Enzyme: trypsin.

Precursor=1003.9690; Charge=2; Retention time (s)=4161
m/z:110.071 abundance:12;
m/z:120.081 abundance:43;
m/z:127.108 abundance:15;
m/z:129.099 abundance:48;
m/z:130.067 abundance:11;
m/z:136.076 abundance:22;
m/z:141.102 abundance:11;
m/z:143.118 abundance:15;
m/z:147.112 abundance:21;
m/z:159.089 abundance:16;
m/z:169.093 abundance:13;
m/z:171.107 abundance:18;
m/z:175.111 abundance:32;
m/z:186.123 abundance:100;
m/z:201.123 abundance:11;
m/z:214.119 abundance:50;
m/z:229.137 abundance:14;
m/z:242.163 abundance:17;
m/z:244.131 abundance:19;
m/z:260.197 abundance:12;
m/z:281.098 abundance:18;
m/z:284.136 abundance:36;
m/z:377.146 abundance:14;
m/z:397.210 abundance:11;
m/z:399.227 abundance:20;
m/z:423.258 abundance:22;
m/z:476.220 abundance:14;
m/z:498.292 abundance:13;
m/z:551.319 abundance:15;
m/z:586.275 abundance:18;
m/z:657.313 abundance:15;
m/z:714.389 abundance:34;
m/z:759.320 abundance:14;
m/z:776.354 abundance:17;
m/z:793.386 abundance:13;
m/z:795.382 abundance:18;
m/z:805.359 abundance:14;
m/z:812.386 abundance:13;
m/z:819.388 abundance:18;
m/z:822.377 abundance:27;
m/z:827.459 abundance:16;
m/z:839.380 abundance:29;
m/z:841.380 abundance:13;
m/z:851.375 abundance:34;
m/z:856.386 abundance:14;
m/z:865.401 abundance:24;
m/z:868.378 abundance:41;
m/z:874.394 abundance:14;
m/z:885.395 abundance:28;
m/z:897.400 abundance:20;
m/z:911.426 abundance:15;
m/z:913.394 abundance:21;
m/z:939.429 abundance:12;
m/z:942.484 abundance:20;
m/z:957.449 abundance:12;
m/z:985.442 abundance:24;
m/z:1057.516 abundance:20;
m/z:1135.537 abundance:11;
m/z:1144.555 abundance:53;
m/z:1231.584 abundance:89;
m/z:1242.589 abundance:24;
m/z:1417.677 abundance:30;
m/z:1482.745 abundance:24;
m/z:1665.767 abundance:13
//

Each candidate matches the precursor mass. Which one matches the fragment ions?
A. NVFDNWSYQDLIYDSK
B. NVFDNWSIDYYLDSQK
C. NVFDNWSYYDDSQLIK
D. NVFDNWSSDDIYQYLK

D, NVFDNWSSDDIYQYLK.

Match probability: 90%
Interpreted peaks: 120.081 is immonium F | 136.076 is immonium Y | 147.112 is y(1) | 159.089 is immonium W | 186.123 is a(2) | 214.119 is b(2) | 260.197 is y(2) | 377.146 is internal FDN | 423.258 is y(3) | 476.220 is b(4) | 551.319 is y(4) | 714.389 is y(5) | 759.320 is b(6)-17 | 827.459 is y(6) | 897.400 is y(14)^2+ | 942.484 is y(7) | 1057.516 is y(8) | 1144.555 is y(9) | 1231.584 is y(10) | 1417.677 is y(11)